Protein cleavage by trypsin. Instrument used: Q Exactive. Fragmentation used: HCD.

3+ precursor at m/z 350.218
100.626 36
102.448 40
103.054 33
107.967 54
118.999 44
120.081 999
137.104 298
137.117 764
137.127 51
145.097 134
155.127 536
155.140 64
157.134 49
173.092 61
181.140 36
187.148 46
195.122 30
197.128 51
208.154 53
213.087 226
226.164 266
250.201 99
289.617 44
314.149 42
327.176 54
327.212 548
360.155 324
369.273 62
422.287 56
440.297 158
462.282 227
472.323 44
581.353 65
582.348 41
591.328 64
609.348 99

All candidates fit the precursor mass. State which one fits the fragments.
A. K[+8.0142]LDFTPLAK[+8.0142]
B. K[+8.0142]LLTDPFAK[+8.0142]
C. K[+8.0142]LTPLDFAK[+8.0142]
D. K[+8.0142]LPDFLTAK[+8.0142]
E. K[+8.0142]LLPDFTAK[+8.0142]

Pick D, K[+8.0142]LPDFLTAK[+8.0142]. Ion matches (b and y): 3 for A, 3 for B, 3 for C, 7 for D and 4 for E.

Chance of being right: 99%
Fragment matches:
120.08	immonium F
137.12	y1-H2O
145.10	internal-TA-CO
155.13	y1
173.09	internal-TA
208.15	y2-H2O
213.09	internal-PD
226.16	y2
250.20	b2
327.21	y3
360.16	internal-PDF
422.29	y4-H2O
440.30	y4
462.28	b4
581.35	a5
609.35	b5